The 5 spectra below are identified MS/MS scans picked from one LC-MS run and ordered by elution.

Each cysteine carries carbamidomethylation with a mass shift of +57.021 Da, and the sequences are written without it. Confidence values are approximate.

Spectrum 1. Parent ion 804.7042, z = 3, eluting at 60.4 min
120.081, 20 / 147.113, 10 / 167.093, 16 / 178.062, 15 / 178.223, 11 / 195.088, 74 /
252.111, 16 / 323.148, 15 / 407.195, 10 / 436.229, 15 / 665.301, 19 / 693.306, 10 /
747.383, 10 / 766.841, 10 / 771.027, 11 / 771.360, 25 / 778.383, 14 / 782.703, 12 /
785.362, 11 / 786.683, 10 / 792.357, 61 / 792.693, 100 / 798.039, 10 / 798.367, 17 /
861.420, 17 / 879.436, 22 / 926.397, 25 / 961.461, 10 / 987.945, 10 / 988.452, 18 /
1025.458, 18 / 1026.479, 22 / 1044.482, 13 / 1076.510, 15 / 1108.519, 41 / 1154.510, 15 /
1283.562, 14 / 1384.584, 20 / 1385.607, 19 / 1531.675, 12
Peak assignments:
- y1 +K, 147.113
- y3 +ME, 407.195
- y7, 926.397
- y8 +V, 1025.458
- y9 +E, 1154.510
- y10 +E, 1283.562
- y11 +T, 1384.584
- y12 +F, 1531.675
- y16^2, 987.945
- y17^2 +I, 1044.482
- y19^2 +GA, 1108.519
- b2 +GH, 195.088
- b3 +G, 252.111
- b4 +A, 323.148
- b5 +I, 436.229
- b7 +ND, 665.301
- b8 +L, 778.383
- b9 +T, 879.436
- b13, 1385.607
- y8-CH4SO, 961.461
- y19-CH4SO^2, 1076.510
- b9-H2O, 861.420
- a2, 167.093
- parent-CH4SO^3, 782.703
- parent-H2O^3, 798.039
- parent-NH3^3, 798.367
- F immonium, 120.081
- y16^2 M+1, 988.452
Candidate: GHGAINDLTFTEEVDM[Oxidation]KEMEK with an M+2 precursor
Confidence in the match: 85%
Other possibilities: GHGAINDLTFTEEVDMKEM[Oxidation]EK with an M+2 precursor (10%)
The doubt is over which residue is modified.
PTMs: oxidation on M16
Chemical formula: C101H160N26O38S2
Order taken from the database: G1-H2, N6-D7, D15-E18, M19-E20

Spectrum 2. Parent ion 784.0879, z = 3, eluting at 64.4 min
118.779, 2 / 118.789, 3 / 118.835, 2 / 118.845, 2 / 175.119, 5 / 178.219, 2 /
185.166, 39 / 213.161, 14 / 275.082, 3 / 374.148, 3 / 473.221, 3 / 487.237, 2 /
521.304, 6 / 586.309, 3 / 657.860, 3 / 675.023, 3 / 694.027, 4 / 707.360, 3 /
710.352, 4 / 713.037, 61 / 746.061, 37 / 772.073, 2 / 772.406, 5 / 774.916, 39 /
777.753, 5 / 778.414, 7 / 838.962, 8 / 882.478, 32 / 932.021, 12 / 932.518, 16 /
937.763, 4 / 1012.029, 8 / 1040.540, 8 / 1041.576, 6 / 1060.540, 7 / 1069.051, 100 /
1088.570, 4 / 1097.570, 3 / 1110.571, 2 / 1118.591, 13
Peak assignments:
- y1 +R, 175.119
- y8^2, 521.304
- y10^2 +SW, 657.860
- y12^2 +PH, 774.916
- y13^2 +K, 838.962
- y14^2 +S, 882.478
- y15^2 +V, 932.021
- y16^2 +C, 1012.029
- y17^2 +G, 1040.540
- y17^3, 694.027
- y18^2 +G, 1069.051
- y18^3, 713.037
- y19^2 +V, 1118.591
- y19^3, 746.061
- b2 +IV, 213.161
- b5 +GGC, 487.237
- b6 +V, 586.309
- y18-NH3^2, 1060.540
- a2, 185.166
- parent-H2O^3, 777.753
- int GGC, 275.082
- int VGGC, 374.148
- y15^2 M+1, 932.518
Candidate: IVGGCVSKPHSWPWQVSLRR with an M+1 precursor
Confidence in the match: 99%
PTMs: only the fixed ones
Chemical formula: C106H165N33O26S
Order taken from the database: P9-H10, S11-W12, P13-R19

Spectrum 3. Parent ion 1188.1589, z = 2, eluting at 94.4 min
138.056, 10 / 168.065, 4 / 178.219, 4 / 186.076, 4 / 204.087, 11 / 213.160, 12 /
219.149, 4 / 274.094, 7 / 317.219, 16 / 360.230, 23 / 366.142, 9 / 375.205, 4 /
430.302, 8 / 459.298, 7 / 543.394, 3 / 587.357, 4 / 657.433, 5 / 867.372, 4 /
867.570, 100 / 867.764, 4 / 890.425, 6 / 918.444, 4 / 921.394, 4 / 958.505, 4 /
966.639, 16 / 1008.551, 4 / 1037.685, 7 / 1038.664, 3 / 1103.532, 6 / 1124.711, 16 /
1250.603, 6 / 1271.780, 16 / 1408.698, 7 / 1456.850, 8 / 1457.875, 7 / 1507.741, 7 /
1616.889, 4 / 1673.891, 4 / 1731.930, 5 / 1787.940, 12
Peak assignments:
- y3 +GLK, 317.219
- y4 +I, 430.302
- y5 +L, 543.394
- y6 +N, 657.433
- y8 +PL, 867.570
- y9 +V, 966.639
- y10 +A, 1037.685
- y11 +S, 1124.711
- y12 +F, 1271.780
- y14 +GQ, 1456.850
- y15 +C, 1616.889
- y16 +G, 1673.891
- y18 +GG, 1787.940
- y19^2 +Q, 958.505
- b2 +VI, 213.160
- b3 +F, 360.230
- b4 +V, 459.298
- b5 +Q, 587.357
- b9, 918.444
- b11 +GQ, 1103.532
- b12 +F, 1250.603
- b15 +SAV, 1507.741
- int FVQ, 375.205
Candidate: VIFVQGGGCGQFSAVPLNLIGLK with an M+1 precursor
Confidence in the match: 99%
PTMs: only the fixed ones
Chemical formula: C109H176N28O29S
Order taken from the database: V1-I2, G10-Q11, P16-L17, G21-K23

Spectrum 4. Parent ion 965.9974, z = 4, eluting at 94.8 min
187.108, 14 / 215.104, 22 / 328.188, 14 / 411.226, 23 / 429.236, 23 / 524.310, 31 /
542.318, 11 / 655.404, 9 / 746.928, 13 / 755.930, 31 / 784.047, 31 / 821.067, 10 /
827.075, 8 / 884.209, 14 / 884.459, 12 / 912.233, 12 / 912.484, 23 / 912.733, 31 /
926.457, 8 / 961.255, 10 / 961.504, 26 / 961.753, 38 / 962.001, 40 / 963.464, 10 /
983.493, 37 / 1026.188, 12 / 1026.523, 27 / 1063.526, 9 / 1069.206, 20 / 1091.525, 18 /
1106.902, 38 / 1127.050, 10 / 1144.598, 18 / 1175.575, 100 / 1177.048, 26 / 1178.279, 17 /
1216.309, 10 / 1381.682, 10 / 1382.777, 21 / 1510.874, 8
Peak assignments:
- y7, 963.464
- y11, 1381.682
- y15^2, 926.457
- y18^2 +GCL, 1091.525
- y19^2 +A, 1127.050
- y20^2 +P, 1175.575
- y20^3, 784.047
- y26^3, 983.493
- y27^3 +K, 1026.188
- y28^3 +E, 1069.206
- y29^3 +I, 1106.902
- y30^3 +I, 1144.598
- y31^3 +T, 1178.279
- y32^4 +L, 912.233
- b2 +DV, 215.104
- b3 +L, 328.188
- b4 +T, 429.236
- b5 +I, 542.318
- b6 +I, 655.404
- b13, 1382.777
- b14 +Q, 1510.874
- b14^2, 755.930
- b4-H2O, 411.226
- b5-H2O, 524.310
- b14-H2O^2, 746.928
- a2, 187.108
- parent-H2O^4, 961.255
- parent-NH3^4, 961.504
- y32^4 M+1, 912.484
- y32^4 M+2, 912.733
- parent-NH3^4 M+1, 961.753
- parent-NH3^4 M+2, 962.001
- y27^3 M+1, 1026.523
Candidate: DVLTIIEKPTGSKQPAGCLENQVSAFLEEICREK with an M+1 precursor
Confidence in the match: 90%
PTMs: only the fixed ones
Chemical formula: C166H275N45O56S2
Order taken from the database: D1-V2, P9-K13, G17-L19, E20-V23, S24-L27, E28-K34

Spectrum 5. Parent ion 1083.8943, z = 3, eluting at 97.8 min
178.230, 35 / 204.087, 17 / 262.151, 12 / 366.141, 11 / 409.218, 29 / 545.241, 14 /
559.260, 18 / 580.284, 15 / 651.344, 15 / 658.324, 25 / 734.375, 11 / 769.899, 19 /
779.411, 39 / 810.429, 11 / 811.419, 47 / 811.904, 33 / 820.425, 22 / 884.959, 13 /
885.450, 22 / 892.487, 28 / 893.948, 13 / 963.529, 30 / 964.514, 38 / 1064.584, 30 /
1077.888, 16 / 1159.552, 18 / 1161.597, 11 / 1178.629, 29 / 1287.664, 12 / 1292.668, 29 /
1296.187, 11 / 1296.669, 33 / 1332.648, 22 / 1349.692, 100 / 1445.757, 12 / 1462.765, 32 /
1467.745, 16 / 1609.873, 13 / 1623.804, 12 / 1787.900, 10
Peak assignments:
- y2 +SR, 262.151
- y3 +F, 409.218
- y5 +EL, 651.344
- y6 +Q, 779.411
- y7 +I, 892.487
- y8 +A, 963.529
- y9 +T, 1064.584
- y11 +NN, 1292.668
- y12 +G, 1349.692
- y13 +I, 1462.765
- y24^2, 1296.187
- b5, 545.241
- b6 +I, 658.324
- b11, 1178.629
- b14 +SMA, 1467.745
- b14^2, 734.375
- b15^2 +A, 769.899
- b16^2 +T, 820.425
- b17^2 +F, 893.948
- y12-NH3, 1332.648
- y13-NH3, 1445.757
- y24-NH3^2, 1287.664
- b11-NH3, 1161.597
- b16-H2O^2, 811.419
- b16-NH3^2, 811.904
- b17-H2O^2, 884.959
- b17-NH3^2, 885.450
- parent-NH3^3, 1077.888
Candidate: VAVCDIPPRGLSMAATFIGNNTAIQELFSR with an M+1 precursor
Confidence in the match: 99%
PTMs: only the fixed ones
Chemical formula: C142H230N40O43S2
Order taken from the database: V1-D5, P7-L11, S12-A14, E26-L27, S29-R30

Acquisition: Proteolysis was carried out with trypsin. Mass spectrometer Orbitrap Fusion Lumos, fragmentation HCD.